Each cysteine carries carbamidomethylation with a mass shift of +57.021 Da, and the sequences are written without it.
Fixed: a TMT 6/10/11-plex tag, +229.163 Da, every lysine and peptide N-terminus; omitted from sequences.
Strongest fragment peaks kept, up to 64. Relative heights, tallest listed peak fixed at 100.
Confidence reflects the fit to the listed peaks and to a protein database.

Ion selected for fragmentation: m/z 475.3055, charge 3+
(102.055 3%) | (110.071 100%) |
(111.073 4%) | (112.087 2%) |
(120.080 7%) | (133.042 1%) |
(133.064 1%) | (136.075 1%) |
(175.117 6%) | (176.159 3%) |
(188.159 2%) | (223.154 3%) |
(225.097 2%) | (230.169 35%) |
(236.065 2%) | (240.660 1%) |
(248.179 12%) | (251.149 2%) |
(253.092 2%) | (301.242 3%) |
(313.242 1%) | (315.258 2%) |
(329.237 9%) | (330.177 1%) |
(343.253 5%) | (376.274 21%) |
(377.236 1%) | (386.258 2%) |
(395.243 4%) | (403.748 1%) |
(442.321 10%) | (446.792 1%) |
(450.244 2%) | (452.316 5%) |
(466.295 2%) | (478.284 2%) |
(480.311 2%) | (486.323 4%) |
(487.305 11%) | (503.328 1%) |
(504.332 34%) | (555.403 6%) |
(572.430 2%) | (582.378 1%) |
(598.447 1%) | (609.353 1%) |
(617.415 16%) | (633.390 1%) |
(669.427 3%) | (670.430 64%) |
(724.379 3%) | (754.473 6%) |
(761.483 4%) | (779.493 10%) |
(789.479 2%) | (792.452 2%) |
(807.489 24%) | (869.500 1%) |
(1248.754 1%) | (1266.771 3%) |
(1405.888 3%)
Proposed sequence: VILDHLQK [99%]
Modifications: only the fixed ones
Formula: C60[13C]8H116N14[15N]2O16
Mass error: -1.2 ppm
Explained intensity: 80%
Bonds covered: 7 of 7
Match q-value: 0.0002
Measured neutral mass: 1422.895 Da
Order taken from the database: none
Annotation:
- 110.071: immonium H
- 111.073: immonium H 13C
- 223.154: HL-CO internal
- 225.097: DH-CO internal
- 230.169: tag ion
- 251.149: HL internal
- 253.092: DH internal
- 301.242: a1+
- 329.237: b1+
- 376.274: y1+
- 395.243: b5-H2O++
- 442.321: b2+
- 486.323: y2-H2O+
- 487.305: y2-NH3+
- 504.332: y2+
- 555.403: b3+
- 617.415: y3+
- 670.430: b4+
- 754.473: y4+
- 779.493: a5+
- 789.479: b5-H2O+
- 807.489: b5+
- 869.500: y5+

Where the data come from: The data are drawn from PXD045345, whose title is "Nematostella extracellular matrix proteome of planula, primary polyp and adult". Taxon: Nematostella vectensis. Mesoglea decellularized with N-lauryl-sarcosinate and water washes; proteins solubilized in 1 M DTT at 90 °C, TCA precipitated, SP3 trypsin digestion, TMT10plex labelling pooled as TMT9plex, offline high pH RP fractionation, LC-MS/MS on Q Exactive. Digestion was done with trypsin. Instrument for these spectra: Q Exactive.